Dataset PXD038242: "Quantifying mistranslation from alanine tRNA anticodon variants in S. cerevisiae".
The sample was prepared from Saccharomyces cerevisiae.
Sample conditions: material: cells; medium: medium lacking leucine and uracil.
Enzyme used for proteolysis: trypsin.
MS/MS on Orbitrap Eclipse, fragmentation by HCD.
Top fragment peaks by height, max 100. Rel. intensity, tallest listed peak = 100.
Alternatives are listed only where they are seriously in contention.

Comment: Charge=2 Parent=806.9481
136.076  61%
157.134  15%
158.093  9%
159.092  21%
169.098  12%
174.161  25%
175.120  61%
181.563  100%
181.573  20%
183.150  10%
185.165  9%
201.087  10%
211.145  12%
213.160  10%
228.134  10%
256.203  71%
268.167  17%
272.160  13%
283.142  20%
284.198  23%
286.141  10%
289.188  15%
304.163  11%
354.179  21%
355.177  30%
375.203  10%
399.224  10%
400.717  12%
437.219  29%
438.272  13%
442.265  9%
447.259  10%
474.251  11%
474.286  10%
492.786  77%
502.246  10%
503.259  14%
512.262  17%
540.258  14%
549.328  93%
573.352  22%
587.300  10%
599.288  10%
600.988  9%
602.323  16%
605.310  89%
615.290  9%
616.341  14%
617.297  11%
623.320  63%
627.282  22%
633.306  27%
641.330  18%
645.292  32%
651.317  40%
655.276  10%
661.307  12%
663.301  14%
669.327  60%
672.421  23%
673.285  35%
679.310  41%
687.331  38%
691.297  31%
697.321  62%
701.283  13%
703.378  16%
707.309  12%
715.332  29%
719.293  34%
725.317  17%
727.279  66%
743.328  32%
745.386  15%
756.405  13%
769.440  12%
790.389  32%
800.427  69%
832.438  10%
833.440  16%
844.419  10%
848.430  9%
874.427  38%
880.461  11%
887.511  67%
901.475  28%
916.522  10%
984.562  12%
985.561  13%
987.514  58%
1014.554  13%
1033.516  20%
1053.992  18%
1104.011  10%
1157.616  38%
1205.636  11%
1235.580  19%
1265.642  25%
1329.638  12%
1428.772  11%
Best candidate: ALTK(ac)K(ac)LEEIQAER - 40% or something unlisted - 60%
Marked peaks: {"a2": 157.134, "y1-17": 158.093, "y1": 175.120, "b3-18": 268.167, "y2": 304.163, "y3": 375.203, "b4-18": 438.272, "y4": 503.259, "y5": 616.341, "y6": 745.386, "y7": 874.427, "y8": 987.514, "y9": 1157.616, "y11": 1428.772}